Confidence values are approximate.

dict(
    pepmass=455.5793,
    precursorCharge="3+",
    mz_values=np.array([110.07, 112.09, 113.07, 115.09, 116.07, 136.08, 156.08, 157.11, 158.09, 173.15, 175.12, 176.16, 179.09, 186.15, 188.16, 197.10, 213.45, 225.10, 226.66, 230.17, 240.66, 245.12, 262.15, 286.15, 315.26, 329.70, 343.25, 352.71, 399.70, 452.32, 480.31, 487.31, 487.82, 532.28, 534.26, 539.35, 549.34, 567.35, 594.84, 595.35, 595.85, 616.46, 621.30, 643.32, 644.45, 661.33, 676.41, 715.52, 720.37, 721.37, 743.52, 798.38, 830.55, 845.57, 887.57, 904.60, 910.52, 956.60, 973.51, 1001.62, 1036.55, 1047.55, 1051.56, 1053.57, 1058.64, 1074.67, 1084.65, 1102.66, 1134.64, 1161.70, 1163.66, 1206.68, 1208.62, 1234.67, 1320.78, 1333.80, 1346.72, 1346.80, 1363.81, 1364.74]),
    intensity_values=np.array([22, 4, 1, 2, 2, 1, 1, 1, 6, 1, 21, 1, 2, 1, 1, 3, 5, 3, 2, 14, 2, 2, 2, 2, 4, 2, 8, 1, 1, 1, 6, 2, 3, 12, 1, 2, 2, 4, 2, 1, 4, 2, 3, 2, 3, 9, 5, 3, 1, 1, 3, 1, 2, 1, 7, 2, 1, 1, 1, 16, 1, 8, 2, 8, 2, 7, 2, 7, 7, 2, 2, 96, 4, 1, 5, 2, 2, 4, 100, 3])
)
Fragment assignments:
y1+ +R 175.12
y5+ 532.28
y6+ +E 661.33
y7+ +H 798.38
y7++ 399.70
b1+ +[TMT6plex]-I 343.25
b2+ +H 480.31
b2++ 240.66
b3+ +S 567.35
b4++ +H 352.71
y1-H2O+ 157.11
y1-NH3+ 158.09
y2-NH3+ 286.15
y6-H2O+ 643.32
b3-H2O+ 549.34
b7-H2O+ 973.51
a1+ 315.26
a2+ 452.32
a3+ 539.35
immonium H 110.07
immonium R-NH3 112.09
whole tag 230.17
Proposed peptides: {"[TMT6plex]-IHSHEGTAQR": "very high"}
Modified residues: a TMT 6/10/11-plex tag on the N-terminus
Chemical formula: C54[13C]4H94N19[15N]O18
Calculated mass: 1363.7160 Da
Error: +0.1 ppm
Intensity explained: 26%
Bond coverage: 6 of 9
Protein: Envoplakin (EVPL, Q92817)
Species: Homo sapiens
Measured neutral mass: 1363.716 Da
Order not shown by the fragments: G6-Q9

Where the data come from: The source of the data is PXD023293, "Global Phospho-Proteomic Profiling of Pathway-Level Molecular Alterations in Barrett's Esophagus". Sample source (organism): Homo sapiens. Proteolytic enzyme: trypsin. Instrument | Q Exactive HF-X. Note that fragments of known charge are reported as if singly charged.